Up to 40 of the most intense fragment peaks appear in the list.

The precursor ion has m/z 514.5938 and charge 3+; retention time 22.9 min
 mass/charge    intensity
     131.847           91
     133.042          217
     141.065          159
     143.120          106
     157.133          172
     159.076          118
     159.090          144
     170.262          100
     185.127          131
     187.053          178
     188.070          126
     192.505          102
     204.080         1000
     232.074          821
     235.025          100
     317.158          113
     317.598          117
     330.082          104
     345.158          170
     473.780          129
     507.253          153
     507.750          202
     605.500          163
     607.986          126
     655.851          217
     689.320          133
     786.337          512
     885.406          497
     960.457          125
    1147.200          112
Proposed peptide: C[Carbamidomethyl]ALAIKVNLC[Carbamidomethyl]GHW
Conf.: 0.90
Other possibilities: n/a
Modifications: carbamidomethylation on C1 and carbamidomethylation on C10
Chemical formula: C68H108N20O17S2
Monoisotopic mass: 1540.7643 Da
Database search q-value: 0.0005
Protein: ADAMTS-like protein 2 (Adamtsl2, Q7TSK7)
Protein positions: 930-942
Taxon: Mus musculus
Precursor neutral mass: 1540.760 Da
Order not fixed by the main ion series: C1-A2, A4-I5, N8-W13
Labelled peaks: 133.042 -> a1; 157.133 -> int(AL-CO); 159.090 -> imm(W); 185.127 -> int(AL); 204.080 -> a2; 232.074 -> b2; 317.158 -> a3; 345.158 -> b3; 507.253 -> y8++; 655.851 -> y11++; 786.337 -> y6; 885.406 -> y7

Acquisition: The biological source of the sample is Mus musculus. Sample details: strain: HEK293T (expression host); material: purified recombinant ADAMTSL2-Myc-6xHis protein. Digestion enzyme: chymotrypsin. The spectra come from Q Exactive, and fragmentation was by HCD.